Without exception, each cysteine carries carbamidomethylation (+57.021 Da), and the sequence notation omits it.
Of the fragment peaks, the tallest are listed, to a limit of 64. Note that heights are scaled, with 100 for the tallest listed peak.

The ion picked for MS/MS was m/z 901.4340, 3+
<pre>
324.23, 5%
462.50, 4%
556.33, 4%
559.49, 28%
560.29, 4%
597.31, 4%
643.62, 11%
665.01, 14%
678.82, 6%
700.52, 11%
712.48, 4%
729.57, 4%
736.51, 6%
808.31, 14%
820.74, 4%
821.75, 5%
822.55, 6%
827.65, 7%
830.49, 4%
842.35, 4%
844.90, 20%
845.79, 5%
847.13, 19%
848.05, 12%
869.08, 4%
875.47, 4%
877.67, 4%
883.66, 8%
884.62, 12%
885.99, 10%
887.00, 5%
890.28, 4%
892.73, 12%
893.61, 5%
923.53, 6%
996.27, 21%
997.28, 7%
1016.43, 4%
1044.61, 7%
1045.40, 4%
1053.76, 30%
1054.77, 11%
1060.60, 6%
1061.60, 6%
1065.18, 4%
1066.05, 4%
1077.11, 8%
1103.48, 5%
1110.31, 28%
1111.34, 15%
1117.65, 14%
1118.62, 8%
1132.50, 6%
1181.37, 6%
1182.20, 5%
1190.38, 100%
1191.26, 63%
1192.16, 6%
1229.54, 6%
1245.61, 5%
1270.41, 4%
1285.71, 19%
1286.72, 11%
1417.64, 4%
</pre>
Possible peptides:
- YCCLDGYEALTAPAPPPPEEKPVK | 99%
PTMs: only the fixed ones | Theoretical neutral mass: 2701.2768 Da | Matched intensity: 50% | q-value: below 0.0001
Annotated peaks: 1190.38 [y22^2] | 1053.76 [y20^2] | 559.49 [y10^2] | 1110.31 [y21^2] | 996.27 [y19^2] | 847.13 [y23^3] | 1285.71 [y12] | 1117.65 [y10] | 643.62 [y12^2] | 1286.72 [y12+i] | 700.52 [b12-18^2] | 885.99 [y17^2] | 1118.62 [y10+i] | 678.82 [y13^2] | 1132.50 [b9] | 923.53 [y8] | 324.23 [b2] | 1245.61 [b10] | 821.75 [y16^2] | 597.31 [b4] | 1417.64 [b12]

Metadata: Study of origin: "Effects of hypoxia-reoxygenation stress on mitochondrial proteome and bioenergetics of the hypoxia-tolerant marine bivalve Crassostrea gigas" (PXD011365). The sample derives from Magallana gigas. Sample details: material: gill mitochondria; extract: phosphoprotein-enriched mitochondrial proteins. Protease: trypsin. Fragments were measured at unit resolution, so match them within 0.5 m/z.